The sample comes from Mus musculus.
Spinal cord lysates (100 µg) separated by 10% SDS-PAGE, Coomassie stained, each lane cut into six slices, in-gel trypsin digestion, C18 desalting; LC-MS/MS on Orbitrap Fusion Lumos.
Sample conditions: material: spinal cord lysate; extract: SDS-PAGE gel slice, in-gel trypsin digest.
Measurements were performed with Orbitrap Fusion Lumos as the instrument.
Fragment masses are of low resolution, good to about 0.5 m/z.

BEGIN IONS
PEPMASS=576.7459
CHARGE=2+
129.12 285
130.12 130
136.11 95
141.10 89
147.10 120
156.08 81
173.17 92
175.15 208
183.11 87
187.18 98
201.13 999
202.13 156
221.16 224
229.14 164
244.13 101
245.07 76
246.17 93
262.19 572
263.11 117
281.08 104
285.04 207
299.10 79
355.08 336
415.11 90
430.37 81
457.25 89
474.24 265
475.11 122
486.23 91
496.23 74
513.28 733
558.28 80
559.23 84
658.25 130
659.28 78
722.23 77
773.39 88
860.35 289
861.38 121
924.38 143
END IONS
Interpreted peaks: 201.13: a2; 262.19: y2; 474.24: y4; 175.15: y1; 229.14: b2; 924.38: y8; 244.13: y2-H2O; 457.25: y4-NH3; 558.28: y5-NH3; 299.10: b3-NH3; 722.23: y6
Rank 1: DISDM(+15.99)TPDSR - confident, 99%
Mods: oxidation on M5
Matched intensity: 39%
Backbone bonds with an ion: 5 of 9
Species: Mus musculus
Order not fixed by the main ion series: D1-I2, S3-D4, M5-T6, P7-D8